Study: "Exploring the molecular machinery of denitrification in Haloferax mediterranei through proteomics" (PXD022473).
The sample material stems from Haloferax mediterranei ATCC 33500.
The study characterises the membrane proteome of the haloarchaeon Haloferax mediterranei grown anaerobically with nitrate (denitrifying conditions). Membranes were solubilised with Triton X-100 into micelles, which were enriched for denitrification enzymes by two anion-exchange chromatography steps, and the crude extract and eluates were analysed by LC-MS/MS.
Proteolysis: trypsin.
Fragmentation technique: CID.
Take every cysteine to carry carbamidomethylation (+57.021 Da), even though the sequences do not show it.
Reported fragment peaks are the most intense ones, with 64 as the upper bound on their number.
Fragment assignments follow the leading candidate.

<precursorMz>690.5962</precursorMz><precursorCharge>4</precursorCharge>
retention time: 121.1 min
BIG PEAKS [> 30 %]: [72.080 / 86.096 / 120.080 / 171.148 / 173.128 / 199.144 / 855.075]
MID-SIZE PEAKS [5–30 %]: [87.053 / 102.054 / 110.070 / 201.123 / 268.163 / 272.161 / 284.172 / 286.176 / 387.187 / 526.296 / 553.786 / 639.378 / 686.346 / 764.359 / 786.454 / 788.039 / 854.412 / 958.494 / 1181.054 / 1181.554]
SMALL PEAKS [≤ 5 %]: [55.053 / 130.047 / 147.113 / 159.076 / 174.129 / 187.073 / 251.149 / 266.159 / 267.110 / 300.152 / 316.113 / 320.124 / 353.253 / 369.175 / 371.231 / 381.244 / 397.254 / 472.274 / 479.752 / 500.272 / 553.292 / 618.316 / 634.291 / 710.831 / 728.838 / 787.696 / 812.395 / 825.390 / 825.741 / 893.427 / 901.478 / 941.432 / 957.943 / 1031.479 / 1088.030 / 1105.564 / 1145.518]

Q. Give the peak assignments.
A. y(1) +K = 147.11 | y(2) +H = 284.17 | y(3) +L = 397.25 | y(4) +E = 526.30 | y(5) +I = 639.38 | y(6) +F = 786.45 | y(7) +D = 901.48 | y(8) +G = 958.49 | y(8)^2 = 479.75 | y(9) +F = 1105.56 | y(9)^2 = 553.29 | y(12)^2 +GEE = 710.83 | y(15)^2 +HVE = 893.43 | y(16)^2 +E = 957.94 | y(17)^2 +F = 1031.48 | y(18)^2 +I = 1088.03 | y(19)^2 +D = 1145.52 | y(20)^2 +A = 1181.05 | y(20)^3 = 787.70 | y(21)^3 +L = 825.39 | y(22)^3 +S = 854.41 | b(2) +VV = 199.14 | b(3) +S = 286.18 | y(2)-H2O = 266.16 | b(3)-H2O = 268.16 | b(4)-H2O = 381.24 | a(2) = 171.15 | precursor-NH3^4 = 686.35 | internal AD-CO = 159.08 | internal SL-CO = 173.13 | internal AD = 187.07 | internal SL = 201.12 | internal LH = 251.15 | internal EH = 267.11 | internal SLA = 272.16 | internal EGE = 316.11 | internal FGD = 320.12 | internal VSLA = 371.23 | internal SLAD = 387.19 | imm V = 72.08 | imm L/I = 86.10 | imm E = 102.05 | imm H = 110.07 | imm F = 120.08 | y(20)^2 13C = 1181.55

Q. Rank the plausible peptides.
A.
* VVSLADIFEHVEGEEFGDFIELHK (99%)

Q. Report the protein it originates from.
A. Uncharacterized protein (HFX_2807, I3R8C0), residues 57 to 80.

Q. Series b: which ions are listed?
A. b2 and b3.

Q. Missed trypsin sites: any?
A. No missed sites.